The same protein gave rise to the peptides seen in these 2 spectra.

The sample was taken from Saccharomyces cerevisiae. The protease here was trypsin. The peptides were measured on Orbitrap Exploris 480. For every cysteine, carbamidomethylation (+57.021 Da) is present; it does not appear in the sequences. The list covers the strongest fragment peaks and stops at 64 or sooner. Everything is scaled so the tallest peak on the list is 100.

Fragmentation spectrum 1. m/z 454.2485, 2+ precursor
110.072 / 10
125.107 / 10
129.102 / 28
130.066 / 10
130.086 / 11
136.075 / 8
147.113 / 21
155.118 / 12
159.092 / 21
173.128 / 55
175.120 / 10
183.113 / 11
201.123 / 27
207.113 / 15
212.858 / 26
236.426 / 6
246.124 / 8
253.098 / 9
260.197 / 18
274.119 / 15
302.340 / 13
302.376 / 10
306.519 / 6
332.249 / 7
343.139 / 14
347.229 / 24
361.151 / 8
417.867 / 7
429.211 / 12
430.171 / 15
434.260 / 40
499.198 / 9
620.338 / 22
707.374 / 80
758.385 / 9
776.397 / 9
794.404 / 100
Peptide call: LSSWSSLK [99%]
Interpreted peaks:
110.072 / 10 = unassigned
125.107 / 10 = unassigned
129.102 / 28 = y1-H2O
130.066 / 10 = unassigned
130.086 / 11 = y1-NH3
136.075 / 8 = unassigned
147.113 / 21 = y1
155.118 / 12 = unassigned
159.092 / 21 = W immonium
173.128 / 55 = a2
175.120 / 10 = unassigned
183.113 / 11 = b2-H2O
201.123 / 27 = b2
207.113 / 15 = unassigned
212.858 / 26 = unassigned
236.426 / 6 = unassigned
246.124 / 8 = int SW-CO
253.098 / 9 = unassigned
260.197 / 18 = y2
274.119 / 15 = int SW
302.340 / 13 = unassigned
302.376 / 10 = unassigned
306.519 / 6 = unassigned
332.249 / 7 = unassigned
343.139 / 14 = int SSW-H2O
347.229 / 24 = y3
361.151 / 8 = int SSW
417.867 / 7 = unassigned
429.211 / 12 = unassigned
430.171 / 15 = unassigned
434.260 / 40 = y4
499.198 / 9 = unassigned
620.338 / 22 = y5
707.374 / 80 = y6
758.385 / 9 = unassigned
776.397 / 9 = y7-H2O
794.404 / 100 = y7

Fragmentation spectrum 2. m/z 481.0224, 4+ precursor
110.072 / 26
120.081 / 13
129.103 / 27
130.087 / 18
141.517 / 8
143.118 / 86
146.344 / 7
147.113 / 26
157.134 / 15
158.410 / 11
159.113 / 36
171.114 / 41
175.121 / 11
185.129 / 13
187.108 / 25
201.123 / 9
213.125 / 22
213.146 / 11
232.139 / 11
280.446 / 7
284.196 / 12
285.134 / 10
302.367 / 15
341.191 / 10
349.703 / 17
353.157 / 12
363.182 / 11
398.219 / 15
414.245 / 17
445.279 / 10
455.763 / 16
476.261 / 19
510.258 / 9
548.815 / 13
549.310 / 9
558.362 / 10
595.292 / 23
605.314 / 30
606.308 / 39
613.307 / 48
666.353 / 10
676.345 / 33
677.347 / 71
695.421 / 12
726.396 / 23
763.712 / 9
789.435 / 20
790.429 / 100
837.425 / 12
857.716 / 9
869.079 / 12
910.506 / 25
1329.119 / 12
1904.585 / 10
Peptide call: LFHSQIVSVTNHLNALK [99%]
Interpreted peaks:
110.072 / 26 = H immonium
120.081 / 13 = F immonium
129.103 / 27 = y1-H2O
130.087 / 18 = y1-NH3
141.517 / 8 = unassigned
143.118 / 86 = unassigned
146.344 / 7 = unassigned
147.113 / 26 = y1
157.134 / 15 = unassigned
158.410 / 11 = unassigned
159.113 / 36 = unassigned
171.114 / 41 = unassigned
175.121 / 11 = unassigned
185.129 / 13 = unassigned
187.108 / 25 = unassigned
201.123 / 9 = unassigned
213.125 / 22 = unassigned
213.146 / 11 = unassigned
232.139 / 11 = unassigned
280.446 / 7 = unassigned
284.196 / 12 = unassigned
285.134 / 10 = unassigned
302.367 / 15 = unassigned
341.191 / 10 = unassigned
349.703 / 17 = unassigned
353.157 / 12 = int HSQ
363.182 / 11 = unassigned
398.219 / 15 = b3
414.245 / 17 = unassigned
445.279 / 10 = y4
455.763 / 16 = y8++
476.261 / 19 = unassigned
510.258 / 9 = unassigned
548.815 / 13 = y10++
549.310 / 9 = unassigned
558.362 / 10 = y5
595.292 / 23 = b5-H2O
605.314 / 30 = b11-NH3++
606.308 / 39 = unassigned
613.307 / 48 = b5
666.353 / 10 = unassigned
676.345 / 33 = unassigned
677.347 / 71 = unassigned
695.421 / 12 = y6
726.396 / 23 = b6
763.712 / 9 = unassigned
789.435 / 20 = unassigned
790.429 / 100 = unassigned
837.425 / 12 = unassigned
857.716 / 9 = unassigned
869.079 / 12 = unassigned
910.506 / 25 = y8
1329.119 / 12 = unassigned
1904.585 / 10 = unassigned

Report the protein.
Mitofusin FZO1 (FZO1, P38297).

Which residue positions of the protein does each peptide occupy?
LFHSQIVSVTNHLNALK (164-180), LSSWSSLK (728-735).

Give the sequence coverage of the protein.
The coverage comes to 25 of 855 residues, or 3%.